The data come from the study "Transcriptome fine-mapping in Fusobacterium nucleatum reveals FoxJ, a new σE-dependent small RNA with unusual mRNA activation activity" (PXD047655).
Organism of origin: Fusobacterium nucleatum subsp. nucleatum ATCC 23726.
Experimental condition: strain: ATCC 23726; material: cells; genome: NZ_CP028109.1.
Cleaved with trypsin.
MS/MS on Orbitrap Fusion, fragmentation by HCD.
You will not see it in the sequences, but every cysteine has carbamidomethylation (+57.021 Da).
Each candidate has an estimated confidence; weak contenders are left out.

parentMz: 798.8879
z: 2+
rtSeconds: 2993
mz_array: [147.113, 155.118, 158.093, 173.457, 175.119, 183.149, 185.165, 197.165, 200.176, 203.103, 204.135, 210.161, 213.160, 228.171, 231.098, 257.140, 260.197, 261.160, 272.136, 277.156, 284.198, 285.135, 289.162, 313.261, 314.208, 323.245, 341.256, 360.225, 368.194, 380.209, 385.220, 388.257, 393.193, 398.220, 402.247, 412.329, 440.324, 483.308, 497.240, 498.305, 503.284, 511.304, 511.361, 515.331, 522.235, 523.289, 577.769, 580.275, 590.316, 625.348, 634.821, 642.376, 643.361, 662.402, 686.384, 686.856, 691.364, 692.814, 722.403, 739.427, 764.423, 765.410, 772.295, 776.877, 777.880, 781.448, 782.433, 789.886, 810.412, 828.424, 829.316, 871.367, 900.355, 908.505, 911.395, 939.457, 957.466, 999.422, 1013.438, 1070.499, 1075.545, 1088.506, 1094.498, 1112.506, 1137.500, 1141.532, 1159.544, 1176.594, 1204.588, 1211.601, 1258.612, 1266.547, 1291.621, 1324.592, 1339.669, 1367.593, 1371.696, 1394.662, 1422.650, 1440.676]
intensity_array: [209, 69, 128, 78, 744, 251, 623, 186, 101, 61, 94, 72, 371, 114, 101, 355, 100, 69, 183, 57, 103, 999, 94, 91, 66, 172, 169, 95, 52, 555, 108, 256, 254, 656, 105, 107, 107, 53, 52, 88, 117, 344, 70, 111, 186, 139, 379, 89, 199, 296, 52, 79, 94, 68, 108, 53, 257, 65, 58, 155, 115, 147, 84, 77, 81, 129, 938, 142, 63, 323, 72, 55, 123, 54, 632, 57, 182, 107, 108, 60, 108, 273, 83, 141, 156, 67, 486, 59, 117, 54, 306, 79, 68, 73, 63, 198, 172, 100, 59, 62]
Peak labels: {"y1 +R": 175.119, "y3 +SM": 393.193, "y4 +E": 522.235, "y7 +PYE": 911.395, "y9^2+ +SR": 577.769, "y11^2+ +TE": 692.814, "b2 +LV": 213.160, "b3 +T": 314.208, "b6 +ESR": 686.384, "b9 +PYE": 1075.545, "b10 +E": 1204.588, "b11 +S": 1291.621, "b12 +M": 1422.650, "y1-17": 158.093, "y9-17": 1137.500, "y10-17": 1266.547, "y11-17": 1367.593, "a2": 185.165, "a10": 1176.594, "a12": 1394.662, "parent-18^2+": 789.886}
Peptide call: LVTESRPYEESMR
Confidence: 99%
Modifications: none | Chemical formula: C67H109N19O24S | Monoisotopic mass: 1595.7614 Da | Error: -0.1 ppm | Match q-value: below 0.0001 | Protein's organism: Fusobacterium nucleatum | Measured neutral mass: 1595.761 Da